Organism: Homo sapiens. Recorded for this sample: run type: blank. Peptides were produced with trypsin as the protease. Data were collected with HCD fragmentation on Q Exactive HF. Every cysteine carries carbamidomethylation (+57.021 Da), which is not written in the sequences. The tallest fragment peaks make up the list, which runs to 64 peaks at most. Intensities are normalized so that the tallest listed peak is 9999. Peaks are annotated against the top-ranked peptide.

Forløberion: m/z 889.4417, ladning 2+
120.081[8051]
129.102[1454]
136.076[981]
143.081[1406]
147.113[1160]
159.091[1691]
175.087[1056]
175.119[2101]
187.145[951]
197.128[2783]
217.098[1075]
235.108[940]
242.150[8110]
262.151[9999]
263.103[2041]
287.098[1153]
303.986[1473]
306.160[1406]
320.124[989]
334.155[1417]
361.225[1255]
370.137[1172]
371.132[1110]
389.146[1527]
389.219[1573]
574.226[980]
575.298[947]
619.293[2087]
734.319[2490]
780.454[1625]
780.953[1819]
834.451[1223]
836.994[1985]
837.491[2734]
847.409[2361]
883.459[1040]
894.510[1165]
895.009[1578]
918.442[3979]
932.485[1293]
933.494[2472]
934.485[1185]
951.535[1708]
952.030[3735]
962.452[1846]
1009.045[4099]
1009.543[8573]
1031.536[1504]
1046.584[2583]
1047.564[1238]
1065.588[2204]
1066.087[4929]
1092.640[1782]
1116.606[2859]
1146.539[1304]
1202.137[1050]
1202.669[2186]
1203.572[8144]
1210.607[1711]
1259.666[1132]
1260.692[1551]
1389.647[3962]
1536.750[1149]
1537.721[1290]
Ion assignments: 120.081 is imm. F | 129.102 is y1-18 | 143.081 is b2 | 147.113 is y1 | 159.091 is imm. W | 242.150 is b3 | 361.225 is a4 | 389.219 is b4 | 575.298 is b5 | 619.293 is y5 | 734.319 is y6 | 847.409 is y7 | 918.442 is y8 | 1031.536 is y9 | 1203.572 is y11 | 1389.647 is y12
Putative peptide: AAVFWGDIALDEDDLK
How sure: 0.99
Not ruled out: none
PTMs: none; Formula: C81H120N18O27; Calculated mass: 1776.8570 Da; Bond coverage: 10 of 15; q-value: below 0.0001; Observed mass: 1776.869 Da; Order not shown by the fragments: G6-D7, E12-L15